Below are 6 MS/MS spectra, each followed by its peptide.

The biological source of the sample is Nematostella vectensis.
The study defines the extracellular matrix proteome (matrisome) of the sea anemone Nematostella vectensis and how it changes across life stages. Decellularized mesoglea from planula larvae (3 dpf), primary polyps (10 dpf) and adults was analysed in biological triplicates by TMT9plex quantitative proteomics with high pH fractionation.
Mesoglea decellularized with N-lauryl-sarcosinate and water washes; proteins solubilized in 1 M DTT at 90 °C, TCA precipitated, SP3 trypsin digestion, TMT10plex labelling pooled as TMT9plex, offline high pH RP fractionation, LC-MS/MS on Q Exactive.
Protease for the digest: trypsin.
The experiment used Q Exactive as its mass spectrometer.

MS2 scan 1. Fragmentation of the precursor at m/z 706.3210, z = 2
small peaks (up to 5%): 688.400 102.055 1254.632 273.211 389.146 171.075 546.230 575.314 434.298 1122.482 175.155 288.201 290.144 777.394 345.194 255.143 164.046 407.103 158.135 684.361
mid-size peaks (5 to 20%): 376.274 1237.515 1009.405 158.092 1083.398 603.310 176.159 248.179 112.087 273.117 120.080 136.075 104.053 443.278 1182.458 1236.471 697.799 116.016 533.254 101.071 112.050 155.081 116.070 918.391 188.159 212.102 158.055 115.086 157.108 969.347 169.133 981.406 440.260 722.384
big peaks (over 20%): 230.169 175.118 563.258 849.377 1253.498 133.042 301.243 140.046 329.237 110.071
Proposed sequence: (tmt)-VNC(cam)MDC(cam)LDR
Posterior probability: 0.99
Mass error: +1.2 ppm
Cleavages seen: 7 of 8
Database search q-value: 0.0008
Order taken from the database: M4-D5
Ions assigned: 104.053 imm(M) | 112.087 imm(R-NH3) | 133.042 imm(C(cam)) | 157.108 y1-H2O | 158.092 y1-NH3 | 175.118 y1 | 230.169 tag ion | 273.117 y2-NH3 | 290.144 y2 | 301.243 a1 | 329.237 b1 | 389.146 internal DC(cam)L | 407.103 internal C(cam)MD | 443.278 b2 | 546.230 y4-NH3 | 563.258 y4 | 575.314 a3 | 603.310 b3 | 697.799 precursor-NH3^2 | 849.377 b5 | 969.347 y7 | 981.406 a6 | 1009.405 b6 | 1083.398 y8 | 1122.482 b7 | 1237.515 b8

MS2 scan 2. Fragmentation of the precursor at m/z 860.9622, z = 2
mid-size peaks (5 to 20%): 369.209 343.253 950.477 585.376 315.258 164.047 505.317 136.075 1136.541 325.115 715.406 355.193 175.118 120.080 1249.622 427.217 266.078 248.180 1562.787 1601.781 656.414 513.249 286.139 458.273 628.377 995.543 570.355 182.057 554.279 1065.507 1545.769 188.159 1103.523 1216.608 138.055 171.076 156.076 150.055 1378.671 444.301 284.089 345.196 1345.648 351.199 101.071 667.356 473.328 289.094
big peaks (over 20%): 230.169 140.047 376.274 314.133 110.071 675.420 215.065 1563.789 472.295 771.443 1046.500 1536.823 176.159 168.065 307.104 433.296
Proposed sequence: (tmt)-LEIADC(cam)DGIEK(tmt)
Posterior probability: 0.99
Mass error: -1.2 ppm
Cleavages seen: 9 of 10
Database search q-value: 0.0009
Order taken from the database: C6-D7
Ions assigned: 230.169 tag ion | 286.139 internal DGI | 315.258 a1 | 343.253 b1 | 376.274 y1 | 444.301 a2 | 472.295 b2 | 505.317 y2 | 585.376 b3 | 656.414 b4 | 675.420 y4 | 771.443 b5 | 950.477 y6 | 1046.500 b7 | 1065.507 y7 | 1103.523 b8 | 1136.541 y8 | 1216.608 b9 | 1249.622 y9 | 1345.648 b10 | 1378.671 y10

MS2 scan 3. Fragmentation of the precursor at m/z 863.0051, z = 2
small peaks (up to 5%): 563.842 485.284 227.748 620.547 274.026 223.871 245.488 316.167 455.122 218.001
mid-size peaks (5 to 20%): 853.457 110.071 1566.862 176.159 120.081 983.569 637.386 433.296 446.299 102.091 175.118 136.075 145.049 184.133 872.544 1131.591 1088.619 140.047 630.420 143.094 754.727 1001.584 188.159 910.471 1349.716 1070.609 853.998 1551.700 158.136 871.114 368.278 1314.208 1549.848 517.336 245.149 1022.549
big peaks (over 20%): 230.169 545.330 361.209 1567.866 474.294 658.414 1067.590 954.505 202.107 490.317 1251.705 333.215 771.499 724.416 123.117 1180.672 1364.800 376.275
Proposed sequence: (tmt)-MIAILTESFGGK(tmt)
Posterior probability: 0.99
Mass error: +0.5 ppm
Cleavages seen: 11 of 11
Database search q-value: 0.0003
Order taken from the database: none
Ions assigned: 120.081 imm(F) | 230.169 tag ion | 333.215 a1 | 361.209 b1 | 376.275 y1 | 433.296 y2 | 446.299 a2 | 474.294 b2 | 490.317 y3 | 517.336 a3 | 545.330 b3 | 630.420 a4 | 637.386 y4 | 658.414 b4 | 724.416 y5 | 771.499 b5 | 853.457 y6 | 853.998 precursor-H2O^2 | 872.544 b6 | 954.505 y7 | 983.569 b7-H2O | 1001.584 b7 | 1067.590 y8 | 1070.609 b8-H2O | 1088.619 b8 | 1180.672 y9 | 1251.705 y10 | 1364.800 y11

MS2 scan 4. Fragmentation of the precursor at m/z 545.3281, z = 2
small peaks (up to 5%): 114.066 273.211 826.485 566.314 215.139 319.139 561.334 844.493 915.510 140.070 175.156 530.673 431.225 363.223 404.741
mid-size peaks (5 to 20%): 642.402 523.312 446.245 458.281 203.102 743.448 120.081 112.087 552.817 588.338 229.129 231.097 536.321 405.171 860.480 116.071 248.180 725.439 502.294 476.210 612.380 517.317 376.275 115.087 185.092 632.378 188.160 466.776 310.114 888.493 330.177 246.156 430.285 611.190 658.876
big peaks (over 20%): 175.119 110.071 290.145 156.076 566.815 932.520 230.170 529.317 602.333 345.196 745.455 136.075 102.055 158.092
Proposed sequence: (tmt)-DIAITTAR
Posterior probability: 0.99
Mass error: +2.2 ppm
Cleavages seen: 7 of 7
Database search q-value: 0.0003
Order taken from the database: none
Ions assigned: 112.087 imm(R-NH3) | 158.092 y1-NH3 | 175.119 y1 | 229.129 y2-NH3 | 230.170 tag ion | 246.156 y2 | 330.177 y3-NH3 | 345.196 b1 | 430.285 a2 | 431.225 y4-NH3 | 458.281 b2 | 529.317 b3 | 536.321 precursor-H2O^2 | 561.334 y5 | 642.402 b4 | 725.439 b5-H2O | 743.448 b5 | 745.455 y7 | 826.485 b6-H2O | 844.493 b6

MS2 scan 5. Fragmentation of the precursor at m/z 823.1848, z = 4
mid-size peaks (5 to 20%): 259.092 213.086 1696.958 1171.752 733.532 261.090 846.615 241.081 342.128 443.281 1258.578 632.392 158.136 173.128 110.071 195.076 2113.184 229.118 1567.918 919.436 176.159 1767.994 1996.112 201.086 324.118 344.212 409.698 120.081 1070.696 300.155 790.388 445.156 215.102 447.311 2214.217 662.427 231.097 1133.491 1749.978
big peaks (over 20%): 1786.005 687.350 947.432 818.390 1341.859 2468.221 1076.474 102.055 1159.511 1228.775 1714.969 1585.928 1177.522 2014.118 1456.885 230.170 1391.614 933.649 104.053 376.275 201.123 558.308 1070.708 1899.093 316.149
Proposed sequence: (tmt)-NVDEMEETVDIAEEDLGTHSIK(tmt)K(tmt)
Posterior probability: 0.99
Mass error: +2.9 ppm
Cleavages seen: 22 of 22
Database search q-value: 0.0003
Order taken from the database: none
Ions assigned: 102.055 imm(E) | 104.053 imm(M) | 110.071 imm(H) | 173.128 internal TV-CO | 201.086 internal AE | 201.123 internal TV | 213.086 internal ET-H2O | 215.102 internal VD | 229.118 internal DI | 230.170 tag ion | 231.097 internal ET | 241.081 internal EE-H2O | 259.092 internal EE | 261.090 internal EM | 300.155 internal DIA | 316.149 internal TVD | 344.212 b1 | 376.275 y1 | 443.281 b2 | 445.156 internal AEED | 558.308 b3 | 662.427 y8-H2O^2 | 687.350 b4 | 733.532 y2 | 818.390 b5 | 846.615 y3 | 919.436 a6 | 933.649 y4 | 947.432 b6 | 1070.708 y5 | 1076.474 b7 | 1159.511 b8-H2O | 1171.752 y6 | 1177.522 b8 | 1228.775 y7 | 1258.578 b9-H2O | 1341.859 y8 | 1391.614 b10 | 1456.885 y9 | 1567.918 y10-H2O | 1585.928 y10 | 1696.958 y11-H2O | 1714.969 y11 | 1767.994 y12-H2O | 1786.005 y12 | 1899.093 y13 | 1996.112 y14-H2O | 2014.118 y14 | 2113.184 y15 | 2214.217 y16

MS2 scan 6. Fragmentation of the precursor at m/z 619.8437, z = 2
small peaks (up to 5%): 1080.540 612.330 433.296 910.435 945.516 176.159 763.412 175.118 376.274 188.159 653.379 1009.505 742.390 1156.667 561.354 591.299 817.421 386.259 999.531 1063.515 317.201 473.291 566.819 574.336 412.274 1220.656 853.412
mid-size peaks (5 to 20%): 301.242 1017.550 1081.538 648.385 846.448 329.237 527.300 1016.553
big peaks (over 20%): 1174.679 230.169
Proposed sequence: (tmt)-VM(ox)DSQGK(tmt)
Posterior probability: 0.99
Mass error: -1.1 ppm
Cleavages seen: 6 of 6
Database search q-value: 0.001
Order taken from the database: none
Ions assigned: 230.169 tag ion | 301.242 a1 | 329.237 b1 | 376.274 y1 | 412.274 b2-CH4SO | 433.296 y2 | 527.300 b3-CH4SO | 561.354 y3 | 591.299 b3 | 648.385 y4 | 742.390 b5-CH4SO | 763.412 y5 | 846.448 y6-CH4SO